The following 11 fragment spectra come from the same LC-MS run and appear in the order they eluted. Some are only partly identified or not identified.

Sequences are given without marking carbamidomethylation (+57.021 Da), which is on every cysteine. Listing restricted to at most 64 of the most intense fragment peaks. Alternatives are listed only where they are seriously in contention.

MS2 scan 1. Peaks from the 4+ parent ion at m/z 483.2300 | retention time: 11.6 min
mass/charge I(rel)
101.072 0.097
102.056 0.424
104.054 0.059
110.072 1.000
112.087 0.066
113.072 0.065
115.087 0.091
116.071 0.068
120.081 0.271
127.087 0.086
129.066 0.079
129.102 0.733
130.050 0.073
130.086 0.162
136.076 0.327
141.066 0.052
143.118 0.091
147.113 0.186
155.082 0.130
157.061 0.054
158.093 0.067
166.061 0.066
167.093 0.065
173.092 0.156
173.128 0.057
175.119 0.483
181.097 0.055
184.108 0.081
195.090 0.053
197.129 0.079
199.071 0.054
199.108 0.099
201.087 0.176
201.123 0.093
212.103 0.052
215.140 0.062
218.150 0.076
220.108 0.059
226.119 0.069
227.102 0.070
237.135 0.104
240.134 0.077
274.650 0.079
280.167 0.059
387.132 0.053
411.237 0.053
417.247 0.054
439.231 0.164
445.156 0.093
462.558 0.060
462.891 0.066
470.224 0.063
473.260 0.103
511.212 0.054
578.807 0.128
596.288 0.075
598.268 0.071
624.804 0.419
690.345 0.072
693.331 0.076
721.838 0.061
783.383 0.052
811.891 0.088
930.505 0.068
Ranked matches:
1) (+42.01)-M(+15.99)GAGLGHGMDRVGSEIER (confidence 90%)
PTMs: acetylation on the N-terminus and oxidation on M1
Monoisotopic mass: 1928.8833 Da
Protein: Heterogeneous nuclear ribonucleoprotein M (HNRNPM, P52272)
Residues the ladder does not order: M1-L5, M9-D10, R11-V12, G13-E15, I16-E17
Fragment annotation: 102.06 imm E | 104.05 imm M | 110.07 imm H | 112.09 imm R-NH3 | 158.09 y1-NH3 | 175.12 y1 | 417.25 y3 | 462.56 y12+++ | 462.89 y12+++ iso1 | 473.26 y8++ | 596.29 y10++ | 624.80 y11++ | 690.35 y6 | 693.33 y12++ | 721.84 y13++

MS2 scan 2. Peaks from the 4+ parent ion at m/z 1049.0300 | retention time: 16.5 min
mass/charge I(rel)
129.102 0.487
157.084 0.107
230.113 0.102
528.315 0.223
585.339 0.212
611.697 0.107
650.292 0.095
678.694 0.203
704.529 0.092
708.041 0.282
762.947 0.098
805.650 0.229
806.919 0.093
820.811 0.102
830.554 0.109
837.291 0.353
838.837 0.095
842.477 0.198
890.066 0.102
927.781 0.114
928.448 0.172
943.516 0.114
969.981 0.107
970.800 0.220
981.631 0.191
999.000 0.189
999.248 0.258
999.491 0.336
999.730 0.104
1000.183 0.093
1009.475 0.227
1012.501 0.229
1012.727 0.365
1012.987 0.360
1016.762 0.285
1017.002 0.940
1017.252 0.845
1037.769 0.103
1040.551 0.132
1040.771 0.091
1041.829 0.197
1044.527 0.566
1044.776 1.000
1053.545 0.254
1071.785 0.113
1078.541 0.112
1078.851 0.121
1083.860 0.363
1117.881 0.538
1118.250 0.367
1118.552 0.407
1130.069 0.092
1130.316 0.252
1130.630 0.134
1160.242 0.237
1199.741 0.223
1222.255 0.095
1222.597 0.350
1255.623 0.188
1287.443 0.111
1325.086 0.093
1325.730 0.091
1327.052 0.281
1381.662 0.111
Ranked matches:
1) KATQVGEKTPKDESANQEEPEARVPAQSESVRRPWEK selected as M+1 (confidence 35%)
2) KATQVGEKTPKDESAN(+0.98)QEEPEARVPAQSESVRRPWEK (confidence 10%)
3) KATQVGEKTPKDESANQ(+0.98)EEPEARVPAQSESVRRPWEK (confidence 5%)
4) KATQVGEKTPKDESANQEEPEARVPAQ(+0.98)SESVRRPWEK (confidence 5%)
Fragment annotation for the first candidate: 129.10 y1-H2O | 528.32 b5 | 585.34 b6 | 708.04 y18+++ | 842.48 b8 | 943.52 b9 | 999.00 y35++++ | 999.25 y35++++ iso1 | 999.49 y35++++ iso2 | 1040.55 y8-NH3 | 1044.53 parent-NH3++++ | 1044.78 parent-NH3++++ iso1 | 1083.86 y28+++ | 1160.24 y30+++ | 1222.26 y32+++ | 1222.60 y32+++ iso1 | 1381.66 y24-H2O++

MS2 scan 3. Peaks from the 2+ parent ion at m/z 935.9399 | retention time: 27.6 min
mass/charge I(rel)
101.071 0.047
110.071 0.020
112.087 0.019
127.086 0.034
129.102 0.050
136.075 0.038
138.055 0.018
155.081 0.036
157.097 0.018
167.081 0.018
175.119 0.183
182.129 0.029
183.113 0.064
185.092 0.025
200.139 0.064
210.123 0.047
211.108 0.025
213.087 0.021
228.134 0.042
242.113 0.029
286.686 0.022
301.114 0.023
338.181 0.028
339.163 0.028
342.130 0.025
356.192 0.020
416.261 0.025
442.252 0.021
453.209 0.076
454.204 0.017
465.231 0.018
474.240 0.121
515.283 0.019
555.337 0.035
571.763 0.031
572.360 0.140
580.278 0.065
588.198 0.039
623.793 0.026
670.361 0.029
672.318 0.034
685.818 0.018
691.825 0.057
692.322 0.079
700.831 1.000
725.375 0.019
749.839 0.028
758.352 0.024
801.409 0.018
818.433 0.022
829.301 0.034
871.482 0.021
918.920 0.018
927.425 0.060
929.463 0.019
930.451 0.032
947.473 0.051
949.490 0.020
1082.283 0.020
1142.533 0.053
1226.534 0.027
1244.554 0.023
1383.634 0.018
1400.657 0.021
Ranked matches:
1) QVQN(+0.98)GPSPDEMDIQRR (confidence 99%)
PTMs: deamidation on N4
Monoisotopic mass: 1869.8639 Da
Protein: Ena/VASP-like protein (EVL, Q9UI08)
Residues the ladder does not order: Q1-V2, P8-D9, M11-D12, I13-R15
Fragment annotation: 101.07 a1 | 112.09 imm R-NH3 | 127.09 int. GP-CO | 155.08 int. GP | 157.10 int. PS-CO | 167.08 int. PS-H2O | 175.12 y1 | 185.09 int. PS | 200.14 a2 | 210.12 b2-H2O | 211.11 b2-NH3 | 213.09 int. PD | 228.13 b2 | 242.11 int. GPS | 301.11 int. QN(+0.98)G | 338.18 b3-H2O | 339.16 b3-NH3 | 342.13 int. PDE | 356.19 b3 | 442.25 y3-NH3 | 453.21 b4-H2O | 555.34 y4-NH3 | 571.76 y9-NH3++ | 572.36 y4 | 580.28 y9++ | 588.20 int. PDEMD | 623.79 y10++ | 670.36 y5-NH3 | 672.32 y11++ | 691.83 y12-H2O++ | 692.32 y12-NH3++ | 700.83 y12++ | 749.84 y13-NH3++ | 758.35 y13++ | 801.41 y6-NH3 | 818.43 y6 | 927.43 parent-NH3++ | 929.46 y7-H2O | 930.45 y7-NH3 | 947.47 y7 | 1142.53 y9-NH3 | 1383.63 y12-NH3 | 1400.66 y12

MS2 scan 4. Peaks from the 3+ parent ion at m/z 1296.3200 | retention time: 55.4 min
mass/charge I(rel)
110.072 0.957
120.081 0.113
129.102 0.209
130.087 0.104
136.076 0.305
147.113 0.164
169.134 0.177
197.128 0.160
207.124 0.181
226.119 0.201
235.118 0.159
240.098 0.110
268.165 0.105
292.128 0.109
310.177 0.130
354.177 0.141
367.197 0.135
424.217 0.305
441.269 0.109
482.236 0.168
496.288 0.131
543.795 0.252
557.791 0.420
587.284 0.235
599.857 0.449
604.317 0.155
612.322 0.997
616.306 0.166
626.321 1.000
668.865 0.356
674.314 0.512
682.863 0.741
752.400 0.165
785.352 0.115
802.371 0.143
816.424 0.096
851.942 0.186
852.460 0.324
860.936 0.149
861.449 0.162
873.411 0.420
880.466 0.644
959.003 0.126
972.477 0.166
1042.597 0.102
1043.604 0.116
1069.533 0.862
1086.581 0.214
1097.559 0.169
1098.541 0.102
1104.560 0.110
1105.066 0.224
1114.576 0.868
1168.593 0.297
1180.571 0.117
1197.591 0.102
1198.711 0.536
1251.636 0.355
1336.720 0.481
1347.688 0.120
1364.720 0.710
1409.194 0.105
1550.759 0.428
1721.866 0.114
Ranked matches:
1) RPLEQQQPHHIPTSAPVYQQPQQQPVAQSYGGYK selected as M+1 (confidence 90%)
PTMs: none
Monoisotopic mass: 3884.9347 Da
Protein: LIM and SH3 domain protein 1 (LASP1, Q14847)
Residues the ladder does not order: R1-E4, P8-H9, P12-V17, Y18-Q19, P21-Q23
Fragment annotation: 110.07 imm H | 129.10 y1-H2O | 130.09 y1-NH3 | 136.08 imm Y | 147.11 y1 | 169.13 int. PV-CO | 197.13 int. PV | 207.12 int. PH-CO | 226.12 int. QP | 235.12 int. PH | 268.17 int. APV | 292.13 int. YQ | 310.18 y2 | 354.18 int. QQP | 367.20 y3 | 424.22 y4 | 482.24 int. QQQP | 496.29 b4 | 557.79 b9++ | 587.28 y5 | 616.31 int. PVYQQ | 626.32 b10++ | 674.31 y6 | 682.86 b11++ | 752.40 b6 | 785.35 y7-NH3 | 802.37 y7 | 816.42 b14-H2O++ | 851.94 b15-H2O++ | 873.41 y8 | 880.47 b7 | 959.00 b17++ | 972.48 y9 | 1069.53 y10 | 1086.58 a9 | 1097.56 b9-NH3 | 1104.56 b19++ | 1105.07 b19++ iso1 | 1114.58 b9 | 1168.59 b20++ | 1180.57 y11-NH3 | 1197.59 y11 | 1251.64 b10 | 1336.72 a11 | 1347.69 b11-NH3 | 1364.72 b11 | 1550.76 y14

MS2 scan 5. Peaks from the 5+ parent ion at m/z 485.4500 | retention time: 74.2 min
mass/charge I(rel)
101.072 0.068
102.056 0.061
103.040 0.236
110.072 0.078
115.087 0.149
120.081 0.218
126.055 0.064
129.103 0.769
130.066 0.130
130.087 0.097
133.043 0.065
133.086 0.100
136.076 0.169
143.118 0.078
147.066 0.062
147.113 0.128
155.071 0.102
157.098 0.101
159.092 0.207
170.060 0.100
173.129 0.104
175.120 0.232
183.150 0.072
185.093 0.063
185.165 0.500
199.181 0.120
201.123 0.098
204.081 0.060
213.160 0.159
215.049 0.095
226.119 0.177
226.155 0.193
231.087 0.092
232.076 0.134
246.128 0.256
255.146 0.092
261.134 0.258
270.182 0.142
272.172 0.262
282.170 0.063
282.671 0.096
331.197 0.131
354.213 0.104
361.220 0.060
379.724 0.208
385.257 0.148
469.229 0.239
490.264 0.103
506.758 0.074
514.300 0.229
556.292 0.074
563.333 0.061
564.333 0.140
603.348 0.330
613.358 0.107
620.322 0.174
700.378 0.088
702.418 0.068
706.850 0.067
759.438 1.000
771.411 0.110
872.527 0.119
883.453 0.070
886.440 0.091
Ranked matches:
1) ACISPKPQ(+0.98)KPWDKDAWEIPR (confidence 50%)
2) ACISPKPQKPWDKDAWEIPR selected as M+1 (confidence 40%)
Protein: Tyrosine-protein kinase Lyn (LYN, P07948)
Fragment annotation for the first candidate: 102.06 imm E | 133.04 imm C(cam) | 159.09 imm W | 175.12 y1 | 204.08 a2 | 232.08 b2 | 255.15 y2-NH3 | 272.17 y2 | 385.26 y3 | 514.30 y4 | 700.38 y5 | 706.85 y11++ | 771.41 y6 | 886.44 y7
Likely co-fragmented peptide: VLGVLEVSR, 2+, precursor 486.30. Ions: 213.16 b2 | 270.18 b3 | 361.22 y3 | 490.26 y4 | 603.35 y5 | 702.42 y6 | 759.44 y7 | 872.53 y8

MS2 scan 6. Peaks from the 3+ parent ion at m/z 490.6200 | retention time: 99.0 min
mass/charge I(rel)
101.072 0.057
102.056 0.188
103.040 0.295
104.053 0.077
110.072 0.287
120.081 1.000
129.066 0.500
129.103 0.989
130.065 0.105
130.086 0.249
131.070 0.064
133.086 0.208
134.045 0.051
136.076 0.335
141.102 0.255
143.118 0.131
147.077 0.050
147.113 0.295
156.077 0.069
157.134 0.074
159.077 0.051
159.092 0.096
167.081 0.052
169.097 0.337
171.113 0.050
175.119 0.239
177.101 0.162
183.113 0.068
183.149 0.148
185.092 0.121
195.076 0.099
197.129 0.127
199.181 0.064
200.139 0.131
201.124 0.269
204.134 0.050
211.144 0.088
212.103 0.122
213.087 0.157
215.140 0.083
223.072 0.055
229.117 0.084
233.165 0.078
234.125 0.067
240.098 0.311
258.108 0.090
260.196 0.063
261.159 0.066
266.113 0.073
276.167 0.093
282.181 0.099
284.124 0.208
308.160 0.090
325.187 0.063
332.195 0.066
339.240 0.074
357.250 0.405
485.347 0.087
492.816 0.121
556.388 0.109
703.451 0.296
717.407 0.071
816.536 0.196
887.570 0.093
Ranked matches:
1) EQIDPALFAKPLK (confidence 90%)
PTMs: none
Monoisotopic mass: 1468.8290 Da
Protein: Splicing regulator SDE2 (SDE2, Q6IQ49)
Residues the ladder does not order: E1-Q2, I3-D4
Fragment annotation: 101.07 imm Q | 102.06 a1 | 120.08 imm F | 129.10 y1-H2O | 130.09 y1-NH3 | 147.11 y1 | 240.10 b2-H2O | 258.11 b2 | 260.20 y2 | 282.18 int. PAL | 284.12 int. DPA | 332.20 int. ALF | 339.24 y3-H2O | 357.25 y3 | 485.35 y4 | 492.82 y9++ | 556.39 y5 | 703.45 y6 | 816.54 y7 | 887.57 y8

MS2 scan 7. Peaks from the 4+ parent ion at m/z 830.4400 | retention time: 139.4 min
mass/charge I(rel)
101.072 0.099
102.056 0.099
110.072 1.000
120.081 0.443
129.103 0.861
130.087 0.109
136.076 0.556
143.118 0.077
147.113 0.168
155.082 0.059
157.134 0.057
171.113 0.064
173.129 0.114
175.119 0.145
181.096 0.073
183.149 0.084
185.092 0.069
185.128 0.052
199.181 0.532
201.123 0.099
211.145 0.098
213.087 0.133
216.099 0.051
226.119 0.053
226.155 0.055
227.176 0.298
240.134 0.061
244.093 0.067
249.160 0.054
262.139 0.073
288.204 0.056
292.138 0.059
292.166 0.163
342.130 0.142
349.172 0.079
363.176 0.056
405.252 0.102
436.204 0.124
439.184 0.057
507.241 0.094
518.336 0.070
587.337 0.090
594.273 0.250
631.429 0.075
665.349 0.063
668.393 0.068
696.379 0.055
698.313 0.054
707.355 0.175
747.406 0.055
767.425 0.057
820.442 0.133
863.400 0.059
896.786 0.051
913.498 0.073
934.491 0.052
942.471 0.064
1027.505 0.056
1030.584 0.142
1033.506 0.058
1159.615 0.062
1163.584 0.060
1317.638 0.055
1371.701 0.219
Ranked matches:
1) ILYKLPGHAGSINEVAFHPDEPIIISASSDK (confidence 99%)
PTMs: none
Monoisotopic mass: 3317.7296 Da
Protein: U5 small nuclear ribonucleoprotein 40 kDa protein (SNRNP40, Q96DI7)
Residues the ladder does not order: Y3-K4, P6-A9, G10-E14, V15-H18, P19-D20, P22-I23
Fragment annotation: 102.06 imm E | 110.07 imm H | 120.08 imm F | 129.10 y1-H2O | 130.09 y1-NH3 | 136.08 imm Y | 143.12 int. VA-CO | 147.11 y1 | 155.08 int. PG | 171.11 int. VA | 173.13 int. SI-CO | 183.15 int. LP-CO | 185.09 int. PD-CO | 199.18 a2 | 201.12 int. SI | 211.15 int. LP | 213.09 int. PD | 216.10 int. AGS | 227.18 b2 | 244.09 int. NE | 262.14 y2 | 292.17 int. YK | 342.13 int. PDE | 349.17 y3 | 363.18 int. PGHA | 405.25 int. LYK | 436.20 y4 | 439.18 int. PDEP | 507.24 y5 | 518.34 b4 | 594.27 y6 | 665.35 int. PDEPII | 707.36 y7 | 747.41 b14++ | 820.44 y8 | 896.79 y26+++ | 1030.58 y10 | 1159.62 y11 | 1163.58 y22++ | 1371.70 y13

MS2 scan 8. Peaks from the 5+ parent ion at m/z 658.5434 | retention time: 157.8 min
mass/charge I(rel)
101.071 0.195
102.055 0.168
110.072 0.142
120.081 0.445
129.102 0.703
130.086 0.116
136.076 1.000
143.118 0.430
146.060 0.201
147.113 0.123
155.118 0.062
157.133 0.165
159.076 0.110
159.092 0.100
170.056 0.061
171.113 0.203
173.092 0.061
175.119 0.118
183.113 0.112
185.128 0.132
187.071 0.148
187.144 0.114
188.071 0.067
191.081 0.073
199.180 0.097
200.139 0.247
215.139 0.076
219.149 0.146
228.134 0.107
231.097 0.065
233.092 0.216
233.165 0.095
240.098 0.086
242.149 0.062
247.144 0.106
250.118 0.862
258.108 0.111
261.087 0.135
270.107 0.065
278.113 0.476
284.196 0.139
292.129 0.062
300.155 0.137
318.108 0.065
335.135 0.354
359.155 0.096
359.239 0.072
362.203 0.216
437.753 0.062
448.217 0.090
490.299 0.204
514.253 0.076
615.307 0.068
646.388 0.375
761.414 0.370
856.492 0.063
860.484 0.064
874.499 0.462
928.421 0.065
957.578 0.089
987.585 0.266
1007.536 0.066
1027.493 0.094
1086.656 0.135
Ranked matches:
1) NYGILADATEQVGQHKDAYQVILDGVKGGTK (confidence 90%)
PTMs: none
Monoisotopic mass: 3287.6786 Da
Protein: Apoptosis inhibitor 5 (API5, Q9BZZ5)
Residues the ladder does not order: N1-Y2, L5-V12, G13-Q20, G25-V26, G28-T30
Fragment annotation: 101.07 imm Q | 102.06 imm E | 110.07 imm H | 129.10 y1-H2O | 130.09 y1-NH3 | 136.08 imm Y | 143.12 int. GI-CO | 147.11 y1 | 157.13 int. LA-CO | 159.08 int. GT | 171.11 int. GI | 173.09 y4-NH3++ | 185.13 int. LA | 187.07 int. AD | 200.14 int. QV-CO | 228.13 int. QV | 231.10 int. TE | 240.10 int. EQ-H2O | 250.12 a2 | 258.11 int. EQ | 261.09 b2-NH3 | 278.11 b2 | 284.20 int. GIL | 292.13 int. YQ | 300.16 int. LAD | 318.11 b3-NH3 | 335.14 b3 | 359.16 int. TEQ | 362.20 y4 | 437.75 y9++ | 448.22 b4 | 490.30 y5 | 615.31 b6-NH3 | 646.39 y7 | 761.41 y8 | 856.49 y9-H2O | 874.50 y9 | 987.59 y10 | 1007.54 y19++ | 1086.66 y11

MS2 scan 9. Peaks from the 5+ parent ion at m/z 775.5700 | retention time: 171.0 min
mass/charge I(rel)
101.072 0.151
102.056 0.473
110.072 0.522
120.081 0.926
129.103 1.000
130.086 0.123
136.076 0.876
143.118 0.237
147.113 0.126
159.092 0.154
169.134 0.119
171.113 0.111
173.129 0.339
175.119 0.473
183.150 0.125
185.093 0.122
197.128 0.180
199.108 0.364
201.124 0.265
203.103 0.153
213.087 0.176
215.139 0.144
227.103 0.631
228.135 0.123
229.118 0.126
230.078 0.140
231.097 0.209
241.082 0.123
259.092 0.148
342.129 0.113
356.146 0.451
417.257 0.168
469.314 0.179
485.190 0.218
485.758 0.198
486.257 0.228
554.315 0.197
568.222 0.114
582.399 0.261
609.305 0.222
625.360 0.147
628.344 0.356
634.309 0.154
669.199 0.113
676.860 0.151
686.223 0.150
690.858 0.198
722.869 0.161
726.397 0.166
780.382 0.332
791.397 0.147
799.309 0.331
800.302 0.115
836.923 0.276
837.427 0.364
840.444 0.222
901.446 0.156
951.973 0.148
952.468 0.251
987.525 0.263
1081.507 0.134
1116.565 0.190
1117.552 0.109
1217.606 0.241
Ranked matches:
1) (+43.01)-M(+15.99)GGEDDELKGLLGLPEEETELDNLTEFNTAHNKR (confidence 90%)
PTMs: carbamylation on the N-terminus and oxidation on M1
Monoisotopic mass: 3872.8011 Da
Protein: Nuclear inhibitor of protein phosphatase 1 (PPP1R8, Q12972)
Residues the ladder does not order: M1-E18, N23-L24, E26-F27, N32-K33
Fragment annotation: 102.06 imm E | 110.07 imm H | 120.08 imm F | 175.12 y1 | 356.15 int. PEE | 417.26 y3 | 485.19 int. PEEE | 486.26 int. DELK | 554.32 y4 | 609.31 y10++ | 625.36 y5 | 722.87 y12++ | 726.40 y6 | 780.38 y13++ | 836.92 y14++ | 837.43 y14++ iso1 | 840.44 y7 | 901.45 y15++ | 951.97 y16++ | 952.47 y16++ iso1 | 1116.57 y9 | 1217.61 y10

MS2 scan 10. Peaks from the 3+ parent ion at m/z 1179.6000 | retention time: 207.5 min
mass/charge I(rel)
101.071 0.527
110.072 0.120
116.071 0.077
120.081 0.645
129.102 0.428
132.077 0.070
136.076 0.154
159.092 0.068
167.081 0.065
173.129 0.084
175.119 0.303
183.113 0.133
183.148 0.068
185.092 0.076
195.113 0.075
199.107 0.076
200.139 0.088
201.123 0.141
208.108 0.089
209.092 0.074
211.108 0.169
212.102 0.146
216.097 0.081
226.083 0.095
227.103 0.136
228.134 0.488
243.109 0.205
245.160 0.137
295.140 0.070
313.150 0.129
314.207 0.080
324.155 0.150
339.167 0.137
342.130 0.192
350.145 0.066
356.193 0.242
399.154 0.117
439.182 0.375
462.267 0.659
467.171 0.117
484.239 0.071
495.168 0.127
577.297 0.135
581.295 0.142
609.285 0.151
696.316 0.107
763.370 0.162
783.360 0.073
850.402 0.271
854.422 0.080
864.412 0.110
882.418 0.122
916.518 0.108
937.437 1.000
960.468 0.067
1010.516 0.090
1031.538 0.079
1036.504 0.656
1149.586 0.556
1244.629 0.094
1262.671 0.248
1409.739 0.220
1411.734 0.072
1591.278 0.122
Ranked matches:
1) LNQPPEDGISSVKFSPNTSQFLLVSSWDTSVR selected as M+1 (confidence 75%)
2) LNQPPEDGISSVKFSPN(+0.98)TSQFLLVSSWDTSVR (confidence 10%)
Protein: Mitotic checkpoint protein BUB3 (BUB3, O43684)
Fragment annotation for the first candidate: 101.07 imm Q | 120.08 imm F | 159.09 imm W | 167.08 int. SP-H2O | 173.13 int. IS-CO | 175.12 y1 | 183.11 int. IS-H2O | 185.09 int. SP | 195.11 int. PP | 199.11 int. PE-CO | 200.14 a2 | 201.12 int. IS | 209.09 int. PE-H2O | 211.11 b2-NH3 | 212.10 int. PN | 216.10 int. NT | 227.10 int. PE | 228.13 b2 | 243.11 int. NQ | 295.14 int. PNT-H2O | 313.15 int. PNT | 324.16 int. PPE | 339.17 b3-NH3 | 342.13 int. PED | 356.19 b3 | 399.15 int. PEDG | 439.18 int. PPED | 462.27 y4 | 577.30 y5 | 609.29 int. PPEDGI | 763.37 y6 | 850.40 y7 | 937.44 y8 | 960.47 y17-NH3++ | 1036.50 y9 | 1149.59 y10 | 1262.67 y11 | 1409.74 y12

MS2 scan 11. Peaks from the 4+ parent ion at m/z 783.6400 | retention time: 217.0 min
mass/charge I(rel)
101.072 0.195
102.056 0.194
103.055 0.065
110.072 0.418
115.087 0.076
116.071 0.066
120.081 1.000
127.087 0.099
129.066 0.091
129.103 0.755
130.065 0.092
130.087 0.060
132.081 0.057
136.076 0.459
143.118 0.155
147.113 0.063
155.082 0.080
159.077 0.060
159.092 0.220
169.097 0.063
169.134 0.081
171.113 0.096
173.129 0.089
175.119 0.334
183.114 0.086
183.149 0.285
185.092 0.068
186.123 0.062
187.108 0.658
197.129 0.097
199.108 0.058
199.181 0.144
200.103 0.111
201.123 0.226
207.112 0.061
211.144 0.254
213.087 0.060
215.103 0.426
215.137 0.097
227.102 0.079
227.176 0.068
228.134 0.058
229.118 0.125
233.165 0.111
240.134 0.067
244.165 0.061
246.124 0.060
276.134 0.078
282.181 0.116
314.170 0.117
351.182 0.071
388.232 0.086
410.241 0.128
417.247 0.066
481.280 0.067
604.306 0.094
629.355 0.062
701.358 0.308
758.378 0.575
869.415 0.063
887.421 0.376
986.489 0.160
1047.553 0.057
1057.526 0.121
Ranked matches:
1) DVVFN(+0.98)YLHATAFQGTPLAQAVEGPSENVR (confidence 40%)
2) DVVFNYLHATAFQ(+0.98)GTPLAQAVEGPSENVR (confidence 25%)
3) DVVFNYLHATAFQGTPLAQ(+0.98)AVEGPSENVR (confidence 20%)
Protein: Cytochrome b-c1 complex subunit 1, mitochondrial (UQCRC1, P31930)
Fragment annotation for the first candidate: 101.07 imm Q | 102.06 imm E | 110.07 imm H | 120.08 imm F | 127.09 int. GP-CO | 136.08 imm Y | 143.12 int. AV-CO | 155.08 int. GP | 159.08 int. GT | 171.11 int. AV | 175.12 y1 | 183.15 int. PL-CO | 185.09 int. PS | 187.11 a2 | 199.11 int. TP | 200.10 int. AQ | 201.12 int. VE-CO | 211.14 int. PL | 215.10 b2 | 229.12 int. VE | 276.13 int. FQ | 282.18 int. PLA | 314.17 b3 | 351.18 y6++ | 388.23 y3 | 410.24 int. PLAQ | 481.28 int. PLAQA | 604.31 y5 | 701.36 y6 | 758.38 y7 | 869.42 y8-H2O | 887.42 y8 | 986.49 y9 | 1057.53 y10

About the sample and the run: The sample was sourced from Homo sapiens. Sample conditions: material: peripheral blood mononuclear cells; treatment: untreated control; extract: nuclear proteins; method: Q Exactive LC-MS/MS. enzyme=trypsin. The fragments were produced by HCD.